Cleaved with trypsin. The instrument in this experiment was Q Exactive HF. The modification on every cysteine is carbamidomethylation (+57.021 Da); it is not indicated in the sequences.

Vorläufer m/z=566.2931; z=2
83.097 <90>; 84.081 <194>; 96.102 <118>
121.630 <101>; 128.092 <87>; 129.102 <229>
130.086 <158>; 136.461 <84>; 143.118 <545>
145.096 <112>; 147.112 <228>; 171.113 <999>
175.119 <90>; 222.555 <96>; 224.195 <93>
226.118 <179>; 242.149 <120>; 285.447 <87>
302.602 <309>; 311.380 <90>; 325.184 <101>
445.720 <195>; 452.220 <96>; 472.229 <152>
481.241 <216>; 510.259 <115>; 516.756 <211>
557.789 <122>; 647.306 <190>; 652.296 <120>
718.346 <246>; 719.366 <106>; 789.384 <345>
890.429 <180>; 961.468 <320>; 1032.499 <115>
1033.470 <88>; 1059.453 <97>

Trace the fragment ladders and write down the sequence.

Precursor m/z 566.2931, charge 2+, neutral mass 1130.572 Da.

y fragments, read from the C-terminus, starting with one water and one proton (19.018):
y1 147.112: +128.094 = K
y? 510.259: +363.147 = a gap, not read here
y? 647.306: +137.047 = H
y? 718.346: +71.040 = A
y? 789.384: +71.038 = A
y? 890.429: +101.045 = T
y? 961.468: +71.039 = A
y? 1032.499: +71.031 = A
Last y ion to MH+: 99.08 = V

b series, reading in from the N-terminus, initial value a proton (1.007):
b2 171.113: +170.106 = possibly A + V, or G + L/I
b3 242.149: +71.036 = A

The steps fix VAATAAH[gap 363.147]K, where a mass stands for residues that they leave open.

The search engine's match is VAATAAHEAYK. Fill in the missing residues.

Gap 363.147 -> EAY (363.143)
Its calculated mass is 1130.572 Da, and the precursor gives 1130.572.

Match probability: 99%
Peak assignments: 147.112 is y1 +K, 510.259 is y4 +EAY, 647.306 is y5 +H, 718.346 is y6 +A, 789.384 is y7 +A, 890.429 is y8 +T, 445.720 is y8^2+, 961.468 is y9 +A, 481.241 is y9^2+, 1032.499 is y10 +A, 516.756 is y10^2+, 171.113 is b2 +VA, 242.149 is b3 +A, 129.102 is y1-H2O, 130.086 is y1-NH3, 472.229 is y9-H2O^2+, 325.184 is b4-H2O, 143.118 is a2, 84.081 is imm. K-NH3